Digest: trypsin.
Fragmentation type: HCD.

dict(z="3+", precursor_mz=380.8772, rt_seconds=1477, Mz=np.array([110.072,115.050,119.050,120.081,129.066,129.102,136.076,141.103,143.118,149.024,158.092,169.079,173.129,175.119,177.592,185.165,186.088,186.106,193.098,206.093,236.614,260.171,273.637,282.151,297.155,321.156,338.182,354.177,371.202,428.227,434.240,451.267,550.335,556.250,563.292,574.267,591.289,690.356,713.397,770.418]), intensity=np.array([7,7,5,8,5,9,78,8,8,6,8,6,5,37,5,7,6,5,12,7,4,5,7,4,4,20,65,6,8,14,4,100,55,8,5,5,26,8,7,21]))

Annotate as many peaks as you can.
- 175.119: y(1) +R
- 338.182: y(2) +Y
- 451.267: y(3) +I
- 550.335: y(4) +V
- 713.397: y(5) +Y
- 770.418: y(6) +G
- 115.050: b(1) +(carb)-A
- 371.202: b(3) +KQ
- 186.106: b(3)++
- 428.227: b(4) +G
- 591.289: b(5) +Y
- 690.356: b(6) +V
- 158.092: y(1)-NH3
- 321.156: y(2)-NH3
- 434.240: y(3)-NH3
- 354.177: b(3)-NH3
- 177.592: b(3)-NH3++
- 574.267: b(5)-NH3
- 563.292: a(5)
- 186.088: int QG
- 136.076: immonium Y

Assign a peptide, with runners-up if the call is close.
(carb)-AKQGYVIYR - 99%